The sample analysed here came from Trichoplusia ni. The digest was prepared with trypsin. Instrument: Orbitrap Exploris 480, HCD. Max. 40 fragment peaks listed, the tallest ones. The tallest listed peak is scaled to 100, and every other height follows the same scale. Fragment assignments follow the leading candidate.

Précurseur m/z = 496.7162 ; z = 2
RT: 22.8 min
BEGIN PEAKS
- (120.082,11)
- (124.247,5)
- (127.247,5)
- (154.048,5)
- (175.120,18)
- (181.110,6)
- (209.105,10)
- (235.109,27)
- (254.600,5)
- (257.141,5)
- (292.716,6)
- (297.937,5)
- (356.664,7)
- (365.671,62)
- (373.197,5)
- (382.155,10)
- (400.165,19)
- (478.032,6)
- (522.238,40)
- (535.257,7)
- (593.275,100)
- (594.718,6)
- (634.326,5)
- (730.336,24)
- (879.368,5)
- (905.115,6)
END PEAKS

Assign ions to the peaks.
120.08 [immonium F], 175.12 [y1], 181.11 [HA-CO internal], 209.11 [HA internal], 235.11 [a2], 356.66 [y6-H2O++], 365.67 [y6++], 382.16 [b3-H2O], 400.17 [b3], 522.24 [y4], 593.28 [y5], 730.34 [y6]

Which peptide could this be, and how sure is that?
DFHASMER (secure)

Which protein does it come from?
E3 ubiquitin-protein ligase (LOC113498820, A0A7E5W2M6), residues 781 to 788.